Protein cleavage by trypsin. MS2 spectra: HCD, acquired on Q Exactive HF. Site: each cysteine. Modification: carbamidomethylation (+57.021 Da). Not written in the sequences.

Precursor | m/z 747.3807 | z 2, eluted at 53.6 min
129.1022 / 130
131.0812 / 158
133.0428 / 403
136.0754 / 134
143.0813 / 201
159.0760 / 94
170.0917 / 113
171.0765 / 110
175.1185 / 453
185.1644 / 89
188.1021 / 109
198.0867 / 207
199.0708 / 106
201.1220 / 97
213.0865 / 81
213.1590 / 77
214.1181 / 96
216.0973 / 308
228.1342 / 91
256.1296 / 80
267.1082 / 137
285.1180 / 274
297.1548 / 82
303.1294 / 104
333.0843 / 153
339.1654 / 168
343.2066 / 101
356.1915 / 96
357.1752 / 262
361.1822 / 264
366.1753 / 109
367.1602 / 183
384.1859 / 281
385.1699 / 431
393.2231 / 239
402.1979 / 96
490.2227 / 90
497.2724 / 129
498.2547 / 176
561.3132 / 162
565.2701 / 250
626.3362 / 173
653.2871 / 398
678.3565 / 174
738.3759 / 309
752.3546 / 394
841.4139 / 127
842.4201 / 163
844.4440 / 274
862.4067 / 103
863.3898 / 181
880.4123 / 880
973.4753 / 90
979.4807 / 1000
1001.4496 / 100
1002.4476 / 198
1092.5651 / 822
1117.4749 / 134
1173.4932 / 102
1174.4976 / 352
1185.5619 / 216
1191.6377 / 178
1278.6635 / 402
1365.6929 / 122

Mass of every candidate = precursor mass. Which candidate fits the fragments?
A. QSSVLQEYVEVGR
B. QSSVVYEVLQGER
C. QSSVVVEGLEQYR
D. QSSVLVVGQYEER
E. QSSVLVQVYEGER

Option E: QSSVLVQVYEGER.

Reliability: 0.99
Fragment ions:
136.0754 Y immonium
175.1185 y1+
185.1644 int. VL-CO
188.1021 a2+
198.0867 b2-H2O+
199.0708 b2-NH3+
213.1590 int. VL
216.0973 b2+
228.1342 int. VQ
285.1180 b3-H2O+
303.1294 b3+
361.1822 y3+
384.1859 b4-H2O+
385.1699 b4-NH3+
402.1979 b4+
490.2227 y4+
497.2724 b5-H2O+
498.2547 b5-NH3+
653.2871 y5+
738.3759 prec-H2O++
752.3546 y6+
862.4067 y7-H2O+
863.3898 y7-NH3+
880.4123 y7+
979.4807 y8+
1092.5651 y9+
1191.6377 y10+
1278.6635 y11+
1365.6929 y12+